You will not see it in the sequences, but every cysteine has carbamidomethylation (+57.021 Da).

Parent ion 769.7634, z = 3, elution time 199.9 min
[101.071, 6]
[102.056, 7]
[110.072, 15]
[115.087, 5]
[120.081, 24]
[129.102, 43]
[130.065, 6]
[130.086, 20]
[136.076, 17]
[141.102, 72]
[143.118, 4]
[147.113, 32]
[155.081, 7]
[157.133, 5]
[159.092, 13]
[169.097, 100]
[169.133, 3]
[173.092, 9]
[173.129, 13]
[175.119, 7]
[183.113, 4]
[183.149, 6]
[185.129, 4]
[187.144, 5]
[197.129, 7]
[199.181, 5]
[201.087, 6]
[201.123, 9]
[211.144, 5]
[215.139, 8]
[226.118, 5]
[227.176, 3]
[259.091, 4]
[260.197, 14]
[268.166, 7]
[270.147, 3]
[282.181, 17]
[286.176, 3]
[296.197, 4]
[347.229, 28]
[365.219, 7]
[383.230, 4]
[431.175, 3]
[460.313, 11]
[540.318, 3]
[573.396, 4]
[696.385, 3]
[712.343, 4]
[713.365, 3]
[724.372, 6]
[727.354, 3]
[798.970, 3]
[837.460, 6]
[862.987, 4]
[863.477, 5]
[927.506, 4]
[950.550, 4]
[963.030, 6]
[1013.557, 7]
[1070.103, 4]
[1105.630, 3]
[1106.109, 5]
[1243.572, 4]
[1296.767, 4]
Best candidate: PALTAEEWLGGRDAGPLLISLK (0.99)
Molecular formula: C105H171N27O31; Error: +2.1 ppm; Protein match: Coronin-1A (CORO1A, P31146); Precursor neutral mass: 2306.268 Da
Interpreted peaks:
mz,ion
169.097,b2
141.102,a2
129.102,y1-H2O
147.113,y1
347.229,y3
130.086,y1-NH3
282.181,b3
260.197,y2
173.129,IS-CO internal
159.092,imm(W)
460.313,y4
201.123,IS internal
173.092,TA internal
215.139,LT internal
268.166,GPL internal
365.219,b4-H2O
197.129,LT-H2O internal
155.081,GP internal
102.056,imm(E)
1013.557,y19++
201.087,AE internal
183.149,PL-CO internal
963.030,y18++
157.133,AL-CO internal
199.181,LL-CO internal
187.144,LT-CO internal
211.144,PL internal
226.118,AGP internal
185.129,AL internal
1070.103,y20++
383.230,b4
573.396,y5
183.113,IS-H2O internal
1296.767,y13
927.506,y17++
862.987,y16++
259.091,EE internal
286.176,ALT internal
227.176,LL internal
431.175,TAEE internal

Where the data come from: Origin (species): Homo sapiens. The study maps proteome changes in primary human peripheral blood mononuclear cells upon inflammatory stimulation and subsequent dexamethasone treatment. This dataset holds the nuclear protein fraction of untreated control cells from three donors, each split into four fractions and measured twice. Sample conditions: material: peripheral blood mononuclear cells; treatment: untreated control; extract: nuclear proteins; method: Q Exactive LC-MS/MS. Frag. method: HCD.